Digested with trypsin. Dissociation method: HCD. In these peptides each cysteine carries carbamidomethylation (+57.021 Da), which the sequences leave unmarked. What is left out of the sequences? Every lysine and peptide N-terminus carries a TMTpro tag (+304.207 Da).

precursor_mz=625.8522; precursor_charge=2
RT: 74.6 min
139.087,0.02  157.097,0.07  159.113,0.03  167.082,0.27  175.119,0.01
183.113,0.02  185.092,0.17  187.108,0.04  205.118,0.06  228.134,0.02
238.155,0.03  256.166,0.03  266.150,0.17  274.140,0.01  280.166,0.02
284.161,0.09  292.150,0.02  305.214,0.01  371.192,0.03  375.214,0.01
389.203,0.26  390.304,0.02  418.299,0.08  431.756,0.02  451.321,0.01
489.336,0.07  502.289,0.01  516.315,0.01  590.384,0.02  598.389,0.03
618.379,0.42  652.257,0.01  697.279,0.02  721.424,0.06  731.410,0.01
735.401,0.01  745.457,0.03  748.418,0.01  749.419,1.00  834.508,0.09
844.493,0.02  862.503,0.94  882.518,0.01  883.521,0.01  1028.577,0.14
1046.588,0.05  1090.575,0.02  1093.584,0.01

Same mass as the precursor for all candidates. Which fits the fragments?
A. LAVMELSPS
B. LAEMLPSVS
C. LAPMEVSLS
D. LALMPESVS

B. The counts of b and y ions that match are 2 for A, 10 for B, 2 for C and 5 for D.

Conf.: almost certain
Ion assignments: 205.118 -> y_2, 292.150 -> y_3, 389.203 -> y_4, 502.289 -> y_5, 418.299 -> b_1, 489.336 -> b_2, 618.379 -> b_3, 749.419 -> b_4, 862.503 -> b_5, 1046.588 -> b_7, 187.108 -> y_2-H2O, 274.140 -> y_3-H2O, 371.192 -> y_4-H2O, 731.410 -> b_4-H2O, 844.493 -> b_5-H2O, 1028.577 -> b_7-H2O, 390.304 -> a_1, 590.384 -> a_3, 721.424 -> a_4, 834.508 -> a_5, 157.097 -> int. PS-CO, 167.082 -> int. PS-H2O, 185.092 -> int. PS, 266.150 -> int. PSV-H2O, 284.161 -> int. PSV, 305.214 -> whole tag